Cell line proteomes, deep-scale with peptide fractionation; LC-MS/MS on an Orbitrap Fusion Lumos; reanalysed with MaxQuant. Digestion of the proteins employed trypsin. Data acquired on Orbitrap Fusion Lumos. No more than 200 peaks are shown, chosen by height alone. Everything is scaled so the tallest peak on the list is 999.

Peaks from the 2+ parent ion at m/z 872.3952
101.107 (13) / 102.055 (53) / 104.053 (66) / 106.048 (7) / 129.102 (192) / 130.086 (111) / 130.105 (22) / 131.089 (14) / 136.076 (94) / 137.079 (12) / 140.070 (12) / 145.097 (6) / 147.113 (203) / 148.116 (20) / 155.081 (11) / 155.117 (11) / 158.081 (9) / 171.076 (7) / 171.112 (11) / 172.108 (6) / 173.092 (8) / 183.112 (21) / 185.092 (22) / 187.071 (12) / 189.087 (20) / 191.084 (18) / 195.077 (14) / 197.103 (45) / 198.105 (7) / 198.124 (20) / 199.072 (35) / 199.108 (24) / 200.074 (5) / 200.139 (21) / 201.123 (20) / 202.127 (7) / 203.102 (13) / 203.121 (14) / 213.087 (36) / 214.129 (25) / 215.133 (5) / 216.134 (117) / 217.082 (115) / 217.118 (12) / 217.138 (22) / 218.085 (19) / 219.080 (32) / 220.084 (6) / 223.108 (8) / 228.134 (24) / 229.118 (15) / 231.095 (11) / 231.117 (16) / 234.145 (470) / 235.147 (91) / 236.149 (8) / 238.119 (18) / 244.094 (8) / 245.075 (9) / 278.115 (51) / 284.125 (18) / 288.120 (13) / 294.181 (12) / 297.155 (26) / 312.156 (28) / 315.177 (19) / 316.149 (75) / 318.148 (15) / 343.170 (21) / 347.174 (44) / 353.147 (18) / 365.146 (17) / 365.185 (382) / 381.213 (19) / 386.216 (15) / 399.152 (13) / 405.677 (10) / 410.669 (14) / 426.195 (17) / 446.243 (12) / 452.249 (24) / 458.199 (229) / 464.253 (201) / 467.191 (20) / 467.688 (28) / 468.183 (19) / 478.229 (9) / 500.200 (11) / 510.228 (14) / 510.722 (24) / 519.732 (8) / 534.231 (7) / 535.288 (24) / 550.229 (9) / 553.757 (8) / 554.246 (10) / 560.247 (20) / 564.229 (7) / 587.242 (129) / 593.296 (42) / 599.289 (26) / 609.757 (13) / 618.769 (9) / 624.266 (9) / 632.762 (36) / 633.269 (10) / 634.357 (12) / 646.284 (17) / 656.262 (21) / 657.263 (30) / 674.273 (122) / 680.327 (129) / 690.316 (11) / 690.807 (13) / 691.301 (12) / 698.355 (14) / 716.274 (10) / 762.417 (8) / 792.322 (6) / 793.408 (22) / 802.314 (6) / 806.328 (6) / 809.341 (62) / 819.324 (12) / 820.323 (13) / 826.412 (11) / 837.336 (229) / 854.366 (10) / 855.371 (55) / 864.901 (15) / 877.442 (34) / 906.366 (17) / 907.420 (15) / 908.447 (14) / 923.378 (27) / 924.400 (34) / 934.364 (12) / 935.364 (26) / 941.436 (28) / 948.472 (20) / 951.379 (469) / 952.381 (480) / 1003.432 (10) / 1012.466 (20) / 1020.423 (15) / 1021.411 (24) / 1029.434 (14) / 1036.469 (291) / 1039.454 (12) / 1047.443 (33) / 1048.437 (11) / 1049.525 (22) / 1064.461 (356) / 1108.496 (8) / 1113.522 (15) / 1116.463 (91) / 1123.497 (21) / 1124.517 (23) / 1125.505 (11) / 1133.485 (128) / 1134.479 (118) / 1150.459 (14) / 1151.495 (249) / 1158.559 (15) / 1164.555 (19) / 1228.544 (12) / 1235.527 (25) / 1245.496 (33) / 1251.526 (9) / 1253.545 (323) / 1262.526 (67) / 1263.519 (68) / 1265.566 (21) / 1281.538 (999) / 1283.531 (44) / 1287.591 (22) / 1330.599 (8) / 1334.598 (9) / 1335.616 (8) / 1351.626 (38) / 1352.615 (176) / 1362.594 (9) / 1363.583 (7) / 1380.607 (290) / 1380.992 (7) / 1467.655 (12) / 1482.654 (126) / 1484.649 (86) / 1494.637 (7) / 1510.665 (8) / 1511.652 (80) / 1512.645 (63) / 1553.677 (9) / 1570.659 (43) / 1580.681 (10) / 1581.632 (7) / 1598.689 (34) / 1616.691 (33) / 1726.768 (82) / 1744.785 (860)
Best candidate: GREDESYNISEVMSK
Confidence: 99%
Lower-ranked matches: nothing close
PTMs: none
Chemical formula: C71H114N20O29S
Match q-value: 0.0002
Measured neutral mass: 1742.776 Da
Stretches of unproven order: G1-R2
Assignments: 952.381 (b8 iso1); 234.145 (y2); 951.379 (b8); 365.185 (y3); 1064.461 (b9); 1036.469 (a9); 1151.495 (b10); 458.199 (b4); 837.336 (b7); 147.113 (y1); 464.253 (y4); 129.102 (y1-H2O); 680.327 (y6); 587.242 (b5); 1133.485 (b10-H2O); 674.273 (b6); 1134.479 (b10-H2O iso1); 216.134 (y2-H2O); 217.082 (int(ES)); 130.086 (y1-NH3); 136.076 (immonium Y); 235.147 (y2 iso1); 316.149 (int(SEV)); 1263.519 (b11-NH3); 1262.526 (b11-H2O); 104.053 (immonium M); 809.341 (a7); 102.055 (immonium E); 278.115 (int(YN)); 197.103 (b2-NH3); 347.174 (y3-H2O); 593.296 (y5); 199.072 (int(ES-H2O)); 1047.443 (b9-NH3); 219.080 (int(MS)); 923.378 (a8); 214.129 (b2); 228.134 (int(NI)); 130.105 (y1-H2O iso1); 217.138 (y2-H2O iso1); 793.408 (y7); 200.139 (int(NI-CO)); 183.112 (int(IS-H2O)); 343.170 (b3); 656.262 (b6-H2O); 1123.497 (a10); 201.123 (int(IS)); 148.116 (y1 iso1); 189.087 (int(ES-CO)); 467.191 (b8-H2O++); 218.085 (int(ES) iso1); 315.177 (a3); 191.084 (int(MS-CO)); 365.146 (int(SYN)); 231.117 (int(VM)); 318.148 (int(VMS)); 229.118 (int(EV)); 203.121 (int(VM-CO)); 131.089 (y1-NH3 iso1); 820.323 (b7-H2O iso1); 101.107 (immonium K); 819.324 (b7-H2O); 137.079 (immonium Y iso1); 446.243 (y4-H2O); 217.118 (y2-NH3); 478.229 (int(SYNI)); 245.075 (int(ED)); 236.149 (y2 iso2); 198.105 (b2-NH3 iso1); 202.127 (int(IS) iso1); 220.084 (int(MS) iso1); 215.133 (b2 iso1); 200.074 (int(ES-H2O) iso1)